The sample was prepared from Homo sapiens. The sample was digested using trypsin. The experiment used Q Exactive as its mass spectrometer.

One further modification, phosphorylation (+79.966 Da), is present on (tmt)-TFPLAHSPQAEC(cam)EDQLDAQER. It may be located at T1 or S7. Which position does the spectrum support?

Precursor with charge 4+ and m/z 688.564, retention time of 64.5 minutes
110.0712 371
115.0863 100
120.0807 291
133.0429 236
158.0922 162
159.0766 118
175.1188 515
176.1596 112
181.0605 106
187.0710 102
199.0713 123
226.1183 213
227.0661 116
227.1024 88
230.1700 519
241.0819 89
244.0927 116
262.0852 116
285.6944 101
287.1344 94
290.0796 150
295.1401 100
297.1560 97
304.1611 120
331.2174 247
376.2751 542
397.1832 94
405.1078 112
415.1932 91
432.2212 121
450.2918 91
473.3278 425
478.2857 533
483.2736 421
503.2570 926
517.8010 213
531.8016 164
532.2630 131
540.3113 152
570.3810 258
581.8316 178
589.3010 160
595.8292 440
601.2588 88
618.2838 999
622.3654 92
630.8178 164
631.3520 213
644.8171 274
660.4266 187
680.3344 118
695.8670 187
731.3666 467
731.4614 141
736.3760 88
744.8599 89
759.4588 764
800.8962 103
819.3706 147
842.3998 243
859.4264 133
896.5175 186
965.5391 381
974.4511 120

The modification is assigned to S7: (tmt)-TFPLAHS(ph)PQAEC(cam)EDQLDAQER. A fit to b1 at 331.2174, b2 at 478.2857 and b5 at 759.4588 is obtained with S7 and not with T1.

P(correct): 0.99
Fragment annotation: 110.07 Imm-H | 120.08 Imm-F | 133.04 Imm-C(cam) | 158.09 y1-NH3 | 159.08 internal DA-CO | 175.12 y1 | 187.07 internal DA | 226.12 internal PQ | 230.17 intact tag | 244.09 internal DQ | 262.09 internal EC(cam)-CO | 287.13 y2-NH3 | 290.08 internal EC(cam) | 297.16 internal PQA | 304.16 y2 | 331.22 b1 | 405.11 internal C(cam)ED | 415.19 y3-NH3 | 432.22 y3 | 450.29 a2 | 478.29 b2 | 483.27 b7-H3PO4(2+) | 503.26 y4 | 531.80 b8-H3PO4(2+) | 532.26 b7(2+) | 595.83 b9-H3PO4(2+) | 601.26 y5-NH3 | 618.28 y5 | 631.35 b10-H3PO4(2+) | 644.82 b9(2+) | 680.33 b10(2+) | 695.87 b11-H3PO4(2+) | 731.37 y6 | 731.46 a5 | 744.86 b11(2+) | 759.46 b5 | 842.40 y7-NH3 | 859.43 y7 | 896.52 b6 | 965.54 b7-H3PO4 | 974.45 y8